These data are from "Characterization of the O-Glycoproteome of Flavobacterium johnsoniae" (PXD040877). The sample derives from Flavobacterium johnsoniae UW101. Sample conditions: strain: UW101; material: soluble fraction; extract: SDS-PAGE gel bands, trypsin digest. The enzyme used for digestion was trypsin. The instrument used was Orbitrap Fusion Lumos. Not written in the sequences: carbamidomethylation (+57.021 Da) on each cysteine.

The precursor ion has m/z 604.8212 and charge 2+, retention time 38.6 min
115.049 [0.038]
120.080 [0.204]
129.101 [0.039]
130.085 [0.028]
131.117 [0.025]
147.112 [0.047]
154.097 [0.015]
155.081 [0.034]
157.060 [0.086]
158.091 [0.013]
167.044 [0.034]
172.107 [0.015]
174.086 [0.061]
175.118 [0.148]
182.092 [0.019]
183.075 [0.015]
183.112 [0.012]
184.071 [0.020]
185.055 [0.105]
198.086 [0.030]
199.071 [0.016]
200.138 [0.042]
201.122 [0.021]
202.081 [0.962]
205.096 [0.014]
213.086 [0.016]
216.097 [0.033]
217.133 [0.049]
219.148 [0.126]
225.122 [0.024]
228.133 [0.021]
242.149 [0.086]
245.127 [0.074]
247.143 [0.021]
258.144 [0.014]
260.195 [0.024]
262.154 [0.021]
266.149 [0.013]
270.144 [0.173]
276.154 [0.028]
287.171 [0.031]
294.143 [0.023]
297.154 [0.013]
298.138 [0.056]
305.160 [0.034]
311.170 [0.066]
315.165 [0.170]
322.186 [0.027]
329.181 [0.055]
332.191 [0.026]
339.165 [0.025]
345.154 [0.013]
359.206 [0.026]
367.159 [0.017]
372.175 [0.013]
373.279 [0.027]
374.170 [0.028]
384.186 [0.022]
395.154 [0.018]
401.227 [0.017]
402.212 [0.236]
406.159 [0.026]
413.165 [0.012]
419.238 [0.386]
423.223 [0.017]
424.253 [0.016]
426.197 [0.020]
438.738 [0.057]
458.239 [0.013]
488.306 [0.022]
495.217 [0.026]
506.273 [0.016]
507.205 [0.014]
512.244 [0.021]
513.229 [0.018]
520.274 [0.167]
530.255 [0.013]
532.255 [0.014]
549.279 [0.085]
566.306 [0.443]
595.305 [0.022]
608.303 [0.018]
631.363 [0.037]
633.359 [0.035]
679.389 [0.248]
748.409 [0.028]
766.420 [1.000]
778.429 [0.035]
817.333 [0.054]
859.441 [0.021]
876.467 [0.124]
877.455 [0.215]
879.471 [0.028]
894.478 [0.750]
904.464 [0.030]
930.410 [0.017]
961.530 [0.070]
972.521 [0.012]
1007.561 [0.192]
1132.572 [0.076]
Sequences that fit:
1. SNIQSIFPFR - very strong, 99%
Mods: none
Elemental formula: C56H85N15O15
Calculated mass: 1207.6350 Da
Precursor error: -5.9 ppm
Matched intensity: 76%
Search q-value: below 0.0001
Taxon: Flavobacterium johnsoniae
Neutral mass: 1207.628 Da
Stretches of unproven order: S1-N2
Matched peaks:
m/z 766.420: y6
m/z 202.081: b2
m/z 894.478: y7
m/z 566.306: y4
m/z 419.238: y3
m/z 679.389: y5
m/z 402.212: y3-NH3
m/z 877.455: y7-NH3
m/z 120.080: immonium F
m/z 1007.561: y8
m/z 315.165: b3
m/z 175.118: y1
m/z 876.467: y7-H2O
m/z 185.055: b2-NH3
m/z 242.149: int. IQ
m/z 549.279: y4-NH3
m/z 245.127: int. FP
m/z 311.170: int. IQS-H2O
m/z 174.086: a2
m/z 438.738: y7-H2O++
m/z 298.138: b3-NH3
m/z 329.181: int. IQS
m/z 217.133: int. FP-CO
m/z 200.138: int. NI-CO
m/z 305.160: y2-NH3
m/z 216.097: int. QS
m/z 287.171: a3
m/z 198.086: int. QS-H2O
m/z 748.409: y6-H2O
m/z 322.186: y2
m/z 512.244: b5-H2O
m/z 201.122: int. SI
m/z 228.133: int. NI
m/z 184.071: b2-H2O
m/z 426.197: b4-NH3
m/z 513.229: b5-NH3
m/z 401.227: y3-H2O
m/z 530.255: b5
m/z 158.091: y1-NH3
m/z 297.154: b3-H2O
m/z 183.112: int. SI-H2O